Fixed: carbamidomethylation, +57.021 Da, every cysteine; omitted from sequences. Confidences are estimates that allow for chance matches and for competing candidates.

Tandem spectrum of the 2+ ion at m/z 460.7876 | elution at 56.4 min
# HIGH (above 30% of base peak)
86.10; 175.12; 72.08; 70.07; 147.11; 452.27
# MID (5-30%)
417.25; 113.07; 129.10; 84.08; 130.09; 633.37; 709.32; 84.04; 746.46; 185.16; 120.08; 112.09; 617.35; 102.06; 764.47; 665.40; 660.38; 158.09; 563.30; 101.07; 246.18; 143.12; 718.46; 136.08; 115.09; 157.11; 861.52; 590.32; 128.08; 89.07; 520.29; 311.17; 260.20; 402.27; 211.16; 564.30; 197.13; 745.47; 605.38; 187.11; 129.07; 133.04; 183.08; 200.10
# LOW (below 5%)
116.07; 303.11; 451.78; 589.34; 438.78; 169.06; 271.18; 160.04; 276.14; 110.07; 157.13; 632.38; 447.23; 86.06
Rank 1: RVYTLLR - 99%
PTMs: none
Formula: C42H73N13O10
Calculated mass: 919.5603 Da
Mass error: +0.3 ppm
Share of listed intensity explained: 43%
Bond coverage: 5 of 6
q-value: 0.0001
Source protein: Polyunsaturated fatty acid lipoxygenase ALOX12 (Alox12, P39655)
Taxon: Mus musculus
Annotation:
72.08 imm. V
86.10 imm. L/I
112.09 imm. R-NH3
136.08 imm. Y
157.11 y1-H2O
158.09 y1-NH3
175.12 y1
271.18 y2-NH3
451.78 precursor-H2O 2+
452.27 precursor-NH3 2+
520.29 b4
605.38 a5
633.37 b5
665.40 y5
718.46 a6
746.46 b6
764.47 y6

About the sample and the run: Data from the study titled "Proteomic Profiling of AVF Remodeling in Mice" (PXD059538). The sample originates from Mus musculus. Recorded for this sample: material: inferior vena cava tissue; time: postoperative day 7. Digestion of the proteins employed trypsin. Mass spectrometer used: Q Exactive HF.